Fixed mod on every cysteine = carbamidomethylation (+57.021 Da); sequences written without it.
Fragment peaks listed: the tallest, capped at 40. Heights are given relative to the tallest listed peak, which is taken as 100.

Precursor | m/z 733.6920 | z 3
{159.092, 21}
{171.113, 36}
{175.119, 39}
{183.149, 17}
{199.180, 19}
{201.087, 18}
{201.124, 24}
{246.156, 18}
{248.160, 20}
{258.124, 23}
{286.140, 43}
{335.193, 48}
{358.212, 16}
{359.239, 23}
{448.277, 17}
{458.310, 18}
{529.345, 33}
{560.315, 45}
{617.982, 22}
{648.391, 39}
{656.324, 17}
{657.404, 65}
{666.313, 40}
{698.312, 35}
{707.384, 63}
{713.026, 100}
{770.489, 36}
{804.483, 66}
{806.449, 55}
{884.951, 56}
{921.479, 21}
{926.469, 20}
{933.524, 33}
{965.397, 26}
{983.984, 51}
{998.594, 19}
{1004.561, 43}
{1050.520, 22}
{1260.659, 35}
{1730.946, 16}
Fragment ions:
* 804.48 = y8
* 335.19 = y3
* 286.14 = EGV internal
* 1004.56 = y10
* 648.39 = y6
* 933.52 = y9
* 965.40 = b8
* 248.16 = y2
* 448.28 = y4
Assignment: TSEWQAFDMVAEGVSLLSTK (strong)
Modifications: none
Elemental formula: C97H151N23O33S
Intensity explained: 25%
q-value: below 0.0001
Protein match: Toluene tolerance protein Ttg2 (VSAL_I0508, B6EMB2)
Protein positions: 160-179
Precursor neutral mass: 2198.054 Da

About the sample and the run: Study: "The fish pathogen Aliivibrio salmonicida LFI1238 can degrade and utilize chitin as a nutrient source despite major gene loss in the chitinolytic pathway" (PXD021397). Sample species: Aliivibrio salmonicida LFI1238. Experimental condition: strain: LFI1238; medium: minimal medium with 1% beta-chitin as sole carbon source; time: mid-exponential phase. Enzyme used for proteolysis: trypsin. MS/MS on Q Exactive, fragmentation by HCD.